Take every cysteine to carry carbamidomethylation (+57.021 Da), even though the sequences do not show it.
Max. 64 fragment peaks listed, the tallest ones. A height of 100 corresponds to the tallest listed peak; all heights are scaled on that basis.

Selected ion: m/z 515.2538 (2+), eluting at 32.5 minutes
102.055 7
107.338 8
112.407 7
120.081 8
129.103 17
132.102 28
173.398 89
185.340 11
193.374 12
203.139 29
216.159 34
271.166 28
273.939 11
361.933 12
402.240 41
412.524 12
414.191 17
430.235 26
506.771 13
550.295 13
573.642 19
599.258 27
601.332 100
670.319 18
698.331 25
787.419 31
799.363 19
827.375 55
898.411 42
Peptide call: GAHDAFVEAL
ID confidence: fair, 75%
Annotation:
102.055 7 E immonium
107.338 8 ?
112.407 7 ?
120.081 8 F immonium
129.103 17 ?
132.102 28 y1
173.398 89 ?
185.340 11 ?
193.374 12 ?
203.139 29 y2
216.159 34 ?
271.166 28 ?
273.939 11 ?
361.933 12 ?
402.240 41 ?
412.524 12 ?
414.191 17 b8^2
430.235 26 ?
506.771 13 ?
550.295 13 ?
573.642 19 ?
599.258 27 b6
601.332 100 ?
670.319 18 ?
698.331 25 b7
787.419 31 ?
799.363 19 ?
827.375 55 b8
898.411 42 b9

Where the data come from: Material from Ferrimicrobium acidiphilum DSM 19497 was analysed. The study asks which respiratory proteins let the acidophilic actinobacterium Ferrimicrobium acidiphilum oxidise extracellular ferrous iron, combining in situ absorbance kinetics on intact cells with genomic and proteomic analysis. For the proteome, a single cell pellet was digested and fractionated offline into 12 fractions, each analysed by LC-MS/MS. Conditions of this sample: run type: fraction series; strain: DSM 19497; material: cells; fraction: basic reverse phase fraction 05. Proteins were subjected to digestion with trypsin. Tandem mass spectra were obtained on Orbitrap Fusion by means of HCD fragmentation.